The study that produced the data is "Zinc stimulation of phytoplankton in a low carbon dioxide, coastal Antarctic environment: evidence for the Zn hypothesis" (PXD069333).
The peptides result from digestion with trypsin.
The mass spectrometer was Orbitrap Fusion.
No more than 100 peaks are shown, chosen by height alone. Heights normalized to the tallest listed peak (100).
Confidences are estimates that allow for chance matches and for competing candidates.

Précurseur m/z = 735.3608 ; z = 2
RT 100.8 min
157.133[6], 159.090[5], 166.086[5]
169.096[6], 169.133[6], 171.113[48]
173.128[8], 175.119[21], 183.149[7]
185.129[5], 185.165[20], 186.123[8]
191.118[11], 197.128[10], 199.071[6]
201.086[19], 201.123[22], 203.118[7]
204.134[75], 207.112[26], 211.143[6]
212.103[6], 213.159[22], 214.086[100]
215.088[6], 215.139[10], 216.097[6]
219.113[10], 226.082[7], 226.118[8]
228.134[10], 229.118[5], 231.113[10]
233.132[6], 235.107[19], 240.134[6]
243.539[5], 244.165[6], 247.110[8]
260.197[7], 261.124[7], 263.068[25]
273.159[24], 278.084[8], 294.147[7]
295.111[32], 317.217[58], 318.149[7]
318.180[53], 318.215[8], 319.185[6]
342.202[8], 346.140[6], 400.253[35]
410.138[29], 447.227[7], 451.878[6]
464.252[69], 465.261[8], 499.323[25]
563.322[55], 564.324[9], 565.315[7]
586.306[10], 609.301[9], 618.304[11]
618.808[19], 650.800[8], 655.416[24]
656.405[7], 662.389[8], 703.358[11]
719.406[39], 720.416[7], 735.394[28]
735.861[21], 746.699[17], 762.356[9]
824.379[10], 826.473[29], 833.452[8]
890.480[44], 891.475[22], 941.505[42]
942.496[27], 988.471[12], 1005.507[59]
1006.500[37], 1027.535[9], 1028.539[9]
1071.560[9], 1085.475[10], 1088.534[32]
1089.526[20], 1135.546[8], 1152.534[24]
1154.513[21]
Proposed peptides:
1. VAFM(ox)DGNGVVM(ox)LGK, probability 0.99
Calculated mass: 1468.7054 Da
Cleavages seen: 11 of 13
Ions assigned: 171.113 is b(2); 186.123 is y(2)-H2O; 204.134 is y(2); 317.217 is y(3); 318.149 is M(ox)LG internal; 318.180 is b(3); 319.185 is b(3) isotope; 400.253 is y(4)-CH4SO; 410.138 is FM(ox)D internal; 447.227 is y(4)-NH3; 464.252 is y(4); 499.323 is y(5)-CH4SO; 563.322 is y(5); 564.324 is y(5) isotope; 655.416 is y(7)-CH4SO; 662.389 is y(6); 703.358 is p-CH4SO^2; 719.406 is y(7); 720.416 is y(7) isotope; 826.473 is y(9)-CH4SO; 833.452 is y(8); 890.480 is y(9); 941.505 is y(10)-CH4SO; 1005.507 is y(10); 1088.534 is y(11)-CH4SO; 1152.534 is y(11)